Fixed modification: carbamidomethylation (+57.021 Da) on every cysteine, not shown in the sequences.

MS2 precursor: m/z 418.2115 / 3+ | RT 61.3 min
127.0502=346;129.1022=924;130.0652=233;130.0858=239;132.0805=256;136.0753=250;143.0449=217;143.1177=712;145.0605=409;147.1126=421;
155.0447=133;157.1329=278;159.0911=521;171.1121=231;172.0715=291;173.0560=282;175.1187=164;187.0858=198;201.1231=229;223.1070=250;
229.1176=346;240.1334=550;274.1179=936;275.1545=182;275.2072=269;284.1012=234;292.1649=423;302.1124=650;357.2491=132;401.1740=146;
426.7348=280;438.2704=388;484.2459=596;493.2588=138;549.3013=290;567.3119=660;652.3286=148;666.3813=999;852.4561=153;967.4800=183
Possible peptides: {"DGIDWVEYKK": "99%"}
Protein match: Ferredoxin--NADP reductase, chloroplastic (AXG93_3612s1120, A0A176WBD1) | Residues: 351-360 | Organism: Marchantia polymorpha | Order not fixed by the main ion series: D1-G2
Annotation: 129.1022 y1-H2O, 130.0858 y1-NH3, 136.0753 immonium Y, 143.1177 int GI-CO, 145.0605 a2, 147.1126 y1, 155.0447 b2-H2O, 159.0911 immonium W, 171.1121 int GI, 173.0560 b2, 201.1231 int ID-CO, 229.1176 int ID, 274.1179 int DW-CO, 275.1545 y4-H2O^2, 275.2072 y2, 292.1649 int YK, 302.1124 int DW, 426.7348 y6^2, 438.2704 y3, 484.2459 y7^2, 549.3013 y4-H2O, 567.3119 y4, 666.3813 y5, 852.4561 y6, 967.4800 y7

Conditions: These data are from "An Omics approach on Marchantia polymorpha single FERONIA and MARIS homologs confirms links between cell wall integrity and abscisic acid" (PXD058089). In terms of species, the sample is from Marchantia polymorpha. Digest: trypsin. Spectra from Q Exactive Plus, fragmentation method HCD.